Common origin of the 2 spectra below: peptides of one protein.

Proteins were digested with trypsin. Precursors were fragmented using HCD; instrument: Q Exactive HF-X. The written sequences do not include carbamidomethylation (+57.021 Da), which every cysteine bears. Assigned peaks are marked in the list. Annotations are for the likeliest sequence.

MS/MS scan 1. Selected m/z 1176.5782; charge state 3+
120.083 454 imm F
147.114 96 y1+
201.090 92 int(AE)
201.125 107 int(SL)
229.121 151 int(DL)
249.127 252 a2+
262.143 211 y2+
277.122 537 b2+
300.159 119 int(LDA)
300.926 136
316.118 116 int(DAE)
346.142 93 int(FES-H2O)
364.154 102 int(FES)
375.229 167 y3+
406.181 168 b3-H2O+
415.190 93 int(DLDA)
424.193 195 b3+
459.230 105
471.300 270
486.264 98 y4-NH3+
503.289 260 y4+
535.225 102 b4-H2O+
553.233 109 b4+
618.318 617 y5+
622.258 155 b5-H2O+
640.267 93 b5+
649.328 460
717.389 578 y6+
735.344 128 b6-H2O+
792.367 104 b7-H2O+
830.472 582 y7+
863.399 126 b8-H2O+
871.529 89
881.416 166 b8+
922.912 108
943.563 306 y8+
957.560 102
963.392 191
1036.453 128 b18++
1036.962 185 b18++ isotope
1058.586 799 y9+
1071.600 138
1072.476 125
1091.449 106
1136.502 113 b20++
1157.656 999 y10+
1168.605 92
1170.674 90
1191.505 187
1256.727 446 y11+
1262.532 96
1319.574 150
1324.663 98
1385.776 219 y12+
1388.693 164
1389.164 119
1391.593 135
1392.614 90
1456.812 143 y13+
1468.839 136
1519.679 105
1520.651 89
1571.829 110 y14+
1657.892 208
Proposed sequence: EFFESLGAPTHFSDYDLDAEVVDILVDQLDK (very strong)

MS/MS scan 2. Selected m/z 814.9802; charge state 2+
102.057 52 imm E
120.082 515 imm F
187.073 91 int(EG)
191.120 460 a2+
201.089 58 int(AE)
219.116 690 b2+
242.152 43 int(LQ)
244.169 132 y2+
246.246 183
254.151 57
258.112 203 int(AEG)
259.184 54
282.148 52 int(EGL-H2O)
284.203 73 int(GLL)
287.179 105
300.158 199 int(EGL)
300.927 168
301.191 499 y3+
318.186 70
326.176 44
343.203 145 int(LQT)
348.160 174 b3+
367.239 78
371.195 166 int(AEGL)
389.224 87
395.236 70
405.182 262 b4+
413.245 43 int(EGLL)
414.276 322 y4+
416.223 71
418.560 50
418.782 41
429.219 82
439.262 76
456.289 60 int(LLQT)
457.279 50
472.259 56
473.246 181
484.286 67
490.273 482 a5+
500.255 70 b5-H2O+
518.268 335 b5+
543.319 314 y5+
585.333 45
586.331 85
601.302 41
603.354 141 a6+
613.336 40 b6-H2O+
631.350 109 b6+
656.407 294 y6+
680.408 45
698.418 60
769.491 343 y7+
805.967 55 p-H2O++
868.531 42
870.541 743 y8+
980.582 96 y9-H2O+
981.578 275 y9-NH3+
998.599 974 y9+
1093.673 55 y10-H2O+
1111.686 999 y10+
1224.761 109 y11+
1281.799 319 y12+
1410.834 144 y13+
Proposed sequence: FAEGLLQTLIEIGPK (very strong)

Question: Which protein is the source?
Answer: Iron-containing alcohol dehydrogenase (RAK27_15485, A0AAW9K951, Carnobacterium maltaromaticum).

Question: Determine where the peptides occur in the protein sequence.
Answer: FAEGLLQTLIEIGPK (221-235), EFFESLGAPTHFSDYDLDAEVVDILVDQLDK (338-368).

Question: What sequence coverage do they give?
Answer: 46 of its 393 residues (12%).